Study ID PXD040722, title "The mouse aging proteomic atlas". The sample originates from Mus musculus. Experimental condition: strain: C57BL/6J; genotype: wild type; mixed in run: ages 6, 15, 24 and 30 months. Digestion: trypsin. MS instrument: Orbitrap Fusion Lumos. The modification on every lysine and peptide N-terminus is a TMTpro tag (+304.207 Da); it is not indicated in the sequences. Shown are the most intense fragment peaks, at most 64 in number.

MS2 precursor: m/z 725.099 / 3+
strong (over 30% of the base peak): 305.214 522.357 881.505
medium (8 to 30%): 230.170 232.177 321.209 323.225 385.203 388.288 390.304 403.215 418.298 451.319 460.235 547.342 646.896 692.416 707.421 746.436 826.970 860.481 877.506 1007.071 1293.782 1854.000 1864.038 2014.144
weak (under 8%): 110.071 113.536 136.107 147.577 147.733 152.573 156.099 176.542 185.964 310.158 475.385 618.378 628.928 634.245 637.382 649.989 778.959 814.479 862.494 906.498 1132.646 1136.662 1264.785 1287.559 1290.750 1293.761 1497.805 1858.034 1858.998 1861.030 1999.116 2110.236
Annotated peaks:
451.319,y1 +K
522.357,y2 +A
637.382,y3 +D
881.505,y5 +PF
418.298,b1 +I
547.342,b2 +E
618.378,b3 +A
746.436,b4 +Q
860.481,b5 +N
646.896,b6 2+ +K
390.304,a1
305.214,cleaved tag
Peptide: IEAQNKPFDAK (confidence 99%)
Mods: only the fixed ones; Molecular formula: C80[13C]21H164N18[15N]6O27; Intensity explained: 41%; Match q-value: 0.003